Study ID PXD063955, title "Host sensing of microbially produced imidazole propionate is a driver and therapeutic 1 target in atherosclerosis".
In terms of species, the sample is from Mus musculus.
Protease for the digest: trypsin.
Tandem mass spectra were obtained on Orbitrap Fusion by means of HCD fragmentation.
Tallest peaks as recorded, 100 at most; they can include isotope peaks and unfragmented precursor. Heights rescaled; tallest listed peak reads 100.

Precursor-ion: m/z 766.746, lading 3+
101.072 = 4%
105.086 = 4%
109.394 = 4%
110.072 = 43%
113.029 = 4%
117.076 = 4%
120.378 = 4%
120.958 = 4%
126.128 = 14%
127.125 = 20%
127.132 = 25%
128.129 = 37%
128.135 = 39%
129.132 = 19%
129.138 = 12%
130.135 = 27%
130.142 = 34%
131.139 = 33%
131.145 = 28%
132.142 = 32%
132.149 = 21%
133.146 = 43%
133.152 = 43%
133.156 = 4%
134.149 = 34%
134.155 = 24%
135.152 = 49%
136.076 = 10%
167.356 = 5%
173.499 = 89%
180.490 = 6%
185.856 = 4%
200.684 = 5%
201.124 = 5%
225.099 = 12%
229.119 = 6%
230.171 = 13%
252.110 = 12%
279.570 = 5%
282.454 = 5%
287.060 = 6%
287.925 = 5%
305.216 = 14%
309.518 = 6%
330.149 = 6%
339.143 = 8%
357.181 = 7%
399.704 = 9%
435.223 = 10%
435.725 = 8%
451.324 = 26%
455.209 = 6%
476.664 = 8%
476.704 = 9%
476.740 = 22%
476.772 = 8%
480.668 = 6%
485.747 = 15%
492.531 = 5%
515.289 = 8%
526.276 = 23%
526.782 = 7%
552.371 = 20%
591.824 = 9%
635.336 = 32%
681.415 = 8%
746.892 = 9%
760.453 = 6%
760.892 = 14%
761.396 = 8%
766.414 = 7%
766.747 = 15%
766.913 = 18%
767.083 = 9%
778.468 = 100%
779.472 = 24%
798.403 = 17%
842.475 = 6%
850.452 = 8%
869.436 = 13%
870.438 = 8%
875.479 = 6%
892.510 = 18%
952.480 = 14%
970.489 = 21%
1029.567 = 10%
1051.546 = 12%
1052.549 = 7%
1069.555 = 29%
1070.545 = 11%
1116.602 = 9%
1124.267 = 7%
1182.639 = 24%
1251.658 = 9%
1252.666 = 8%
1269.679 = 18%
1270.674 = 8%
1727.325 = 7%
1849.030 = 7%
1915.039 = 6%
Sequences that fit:
#1 [+304.2071]-ASGN[+0.9840]YATVISHNPETK[+304.2071] [90%]
Modified residues: a TMTpro tag on the N-terminus, deamidation on N4 and a TMTpro tag on K16; Molecular formula: C88[13C]14H162N22[15N]4O33; Theoretical neutral mass: 2297.2149 Da; Intensity explained: 73%; Stretches of unproven order: A1-N4
Identified fragments: 451.324 is y1, 552.371 is y2, 681.415 is y3, 778.468 is y4, 892.510 is y5, 1029.567 is y6, 515.289 is y6 2+, 1116.602 is y7, 635.336 is b4, 798.403 is b5, 869.436 is b6, 970.489 is b7, 1069.555 is b8, 1182.639 is b9, 1269.679 is b10, 760.892 is b12 2+, 760.453 is y4-H2O, 875.479 is y5-NH3, 952.480 is b7-H2O, 1051.546 is b8-H2O, 1251.658 is b10-H2O, 766.747 is p 3+, 201.124 is internal-TV, 225.099 is internal-SH, 252.110 is internal-HN, 339.143 is internal-SHN, 110.072 is immonium H, 136.076 is immonium Y, 305.216 is whole tag, 126.128 is tag reporter, 127.125 is tag reporter, 127.132 is tag reporter, 128.129 is tag reporter, 128.135 is tag reporter, 129.132 is tag reporter, 129.138 is tag reporter, 130.135 is tag reporter, 130.142 is tag reporter, 131.139 is tag reporter, 131.145 is tag reporter, 132.142 is tag reporter, 132.149 is tag reporter, 133.146 is tag reporter, 133.152 is tag reporter, 133.156 is tag reporter, 134.149 is tag reporter, 134.155 is tag reporter, 135.152 is tag reporter, 761.396 is b12 2+ M+1, 767.083 is p 3+ M+1, 779.472 is y4 M+1, 870.438 is b6 M+1, 1052.549 is b8-H2O M+1, 1252.666 is b10-H2O M+1, 1270.674 is b10 M+1